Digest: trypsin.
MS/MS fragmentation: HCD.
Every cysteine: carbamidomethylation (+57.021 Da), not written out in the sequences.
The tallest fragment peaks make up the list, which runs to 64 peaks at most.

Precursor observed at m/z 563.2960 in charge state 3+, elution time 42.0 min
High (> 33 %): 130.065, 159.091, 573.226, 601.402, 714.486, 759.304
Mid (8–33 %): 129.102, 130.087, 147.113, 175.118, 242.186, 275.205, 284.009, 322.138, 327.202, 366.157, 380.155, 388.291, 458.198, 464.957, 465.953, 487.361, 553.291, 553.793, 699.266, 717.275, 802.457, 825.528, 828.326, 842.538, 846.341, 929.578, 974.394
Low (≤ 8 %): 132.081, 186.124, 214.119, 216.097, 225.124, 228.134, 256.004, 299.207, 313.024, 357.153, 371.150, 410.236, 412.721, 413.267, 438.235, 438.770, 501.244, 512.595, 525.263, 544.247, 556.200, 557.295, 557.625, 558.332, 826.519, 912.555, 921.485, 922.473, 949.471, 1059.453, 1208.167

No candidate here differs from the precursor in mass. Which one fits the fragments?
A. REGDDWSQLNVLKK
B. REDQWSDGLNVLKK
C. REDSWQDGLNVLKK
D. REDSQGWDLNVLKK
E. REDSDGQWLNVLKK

The answer is REGDDWSQLNVLKK, option A. Count the b and y ions that match: 16 for A, 8 for B, 8 for C, 8 for D and 8 for E.

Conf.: 0.99
What each peak is:
573.23 → b5
159.09 → immonium W
759.30 → b6
601.40 → y5
714.49 → y6
129.10 → y1-18
974.39 → b8
929.58 → y8
842.54 → y7
828.33 → b7-18
458.20 → b4
327.20 → internal LNV
846.34 → b7
147.11 → y1
275.21 → y2
380.16 → b6^2
388.29 → y3
487.36 → y4
130.09 → y1-17
242.19 → internal LK
557.63 → p-17^3
371.15 → b6-18^2
912.56 → y8-17
558.33 → y9^2
557.30 → p-18^3
216.10 → internal SQ
228.13 → internal LN
413.27 → y7-17^2
186.12 → internal NV-28
556.20 → b5-17
544.25 → b9^2
214.12 → internal NV